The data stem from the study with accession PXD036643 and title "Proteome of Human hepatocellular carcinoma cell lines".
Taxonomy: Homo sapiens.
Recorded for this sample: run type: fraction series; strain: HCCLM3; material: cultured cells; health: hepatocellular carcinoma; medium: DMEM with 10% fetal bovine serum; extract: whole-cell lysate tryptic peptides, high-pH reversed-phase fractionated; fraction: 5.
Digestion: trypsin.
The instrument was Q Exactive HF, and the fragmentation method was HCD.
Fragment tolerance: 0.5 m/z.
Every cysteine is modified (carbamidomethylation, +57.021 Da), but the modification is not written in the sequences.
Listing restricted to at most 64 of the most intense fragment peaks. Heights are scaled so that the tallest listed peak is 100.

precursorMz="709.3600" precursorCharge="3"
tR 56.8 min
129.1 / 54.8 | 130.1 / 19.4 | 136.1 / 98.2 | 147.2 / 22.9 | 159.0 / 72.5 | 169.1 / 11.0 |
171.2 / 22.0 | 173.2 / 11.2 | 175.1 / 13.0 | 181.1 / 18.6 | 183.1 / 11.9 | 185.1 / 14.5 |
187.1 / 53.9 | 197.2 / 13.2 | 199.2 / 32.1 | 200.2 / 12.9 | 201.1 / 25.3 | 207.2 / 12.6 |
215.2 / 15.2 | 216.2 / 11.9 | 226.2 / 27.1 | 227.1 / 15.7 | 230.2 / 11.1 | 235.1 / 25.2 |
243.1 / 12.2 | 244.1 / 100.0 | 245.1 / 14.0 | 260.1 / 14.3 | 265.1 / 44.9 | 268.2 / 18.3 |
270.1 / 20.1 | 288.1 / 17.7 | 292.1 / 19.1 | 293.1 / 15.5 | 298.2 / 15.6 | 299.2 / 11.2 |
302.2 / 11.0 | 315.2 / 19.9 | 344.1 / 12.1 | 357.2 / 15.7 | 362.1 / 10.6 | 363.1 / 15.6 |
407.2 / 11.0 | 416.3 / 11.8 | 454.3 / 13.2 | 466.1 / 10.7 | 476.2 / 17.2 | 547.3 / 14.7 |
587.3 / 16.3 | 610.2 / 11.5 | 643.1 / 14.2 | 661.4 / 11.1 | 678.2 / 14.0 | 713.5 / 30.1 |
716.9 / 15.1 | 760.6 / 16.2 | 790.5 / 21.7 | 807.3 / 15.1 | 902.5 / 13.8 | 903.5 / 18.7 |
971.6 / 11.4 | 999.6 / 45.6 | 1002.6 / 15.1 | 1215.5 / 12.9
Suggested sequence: YEWKPHGAWEEPSLGVLK - 0.99
Modified residues: none
Formula: C101H144N24O27
Theoretical neutral mass: 2125.0633 Da
Error: -2.4 ppm
Share of listed intensity explained: 31%
Bonds covered: 6 of 17
Protein: B-cell receptor CD22 (CD22, P20273)
Measured neutral mass: 2125.058 Da
Order not shown by the fragments: Y1-K4, P5-W9, P12-L14, G15-V16
Peak annotations:
ion	m/z
Imm-Y	136.1
Imm-W	159.0
y1-H2O	129.1
a2	265.1
y7	713.5
y1	147.2
b13-H2O^2	790.5
y14^2	760.6
y2	260.1
b10^2 or y12^2	643.1
y2-NH3	243.1
y4	416.3
y9	971.6